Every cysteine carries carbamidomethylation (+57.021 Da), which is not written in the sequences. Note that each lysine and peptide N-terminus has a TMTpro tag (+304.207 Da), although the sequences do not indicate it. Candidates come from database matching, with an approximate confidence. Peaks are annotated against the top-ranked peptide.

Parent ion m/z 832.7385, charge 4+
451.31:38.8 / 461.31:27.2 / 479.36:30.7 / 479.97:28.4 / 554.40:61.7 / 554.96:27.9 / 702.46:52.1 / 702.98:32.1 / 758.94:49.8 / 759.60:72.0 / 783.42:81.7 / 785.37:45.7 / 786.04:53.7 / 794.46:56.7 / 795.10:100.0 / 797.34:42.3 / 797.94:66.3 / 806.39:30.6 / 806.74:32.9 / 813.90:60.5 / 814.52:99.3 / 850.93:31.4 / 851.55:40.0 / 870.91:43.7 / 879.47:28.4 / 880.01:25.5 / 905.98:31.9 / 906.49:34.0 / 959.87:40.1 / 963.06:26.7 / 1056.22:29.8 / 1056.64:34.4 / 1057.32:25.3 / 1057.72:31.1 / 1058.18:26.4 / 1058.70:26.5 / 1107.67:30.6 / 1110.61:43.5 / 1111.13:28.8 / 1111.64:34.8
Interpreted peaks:
mz,ion
451.31,y1
786.04,y12++
814.52,y13++
870.91,y14++
906.49,y15++
963.06,y16++
1111.13,y19++
461.31,b3++
1107.67,b4
554.40,b4++
702.46,b7++
758.94,b8++
794.46,b9++
879.47,b11++
Rank 1: KIAWPAQLALGPDGLGN(deam)SLDHIK
Reliability: 0.55
Next best: KIAWPAQLALGPDGLGNSLDHIK via the M+1 peak - 0.10; KIAWPAQ(deam)LALGPDGLGNSLDHIK - 0.10

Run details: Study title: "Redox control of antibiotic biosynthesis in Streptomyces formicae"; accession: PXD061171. Source species: Streptomyces formicae. The sample: material: whole-cell biomass; medium: SFM agar; time: 5 days growth. Enzymatic digestion was performed using trypsin. Acquisition: CID on Orbitrap Eclipse. Fragment tolerance: 0.5 m/z.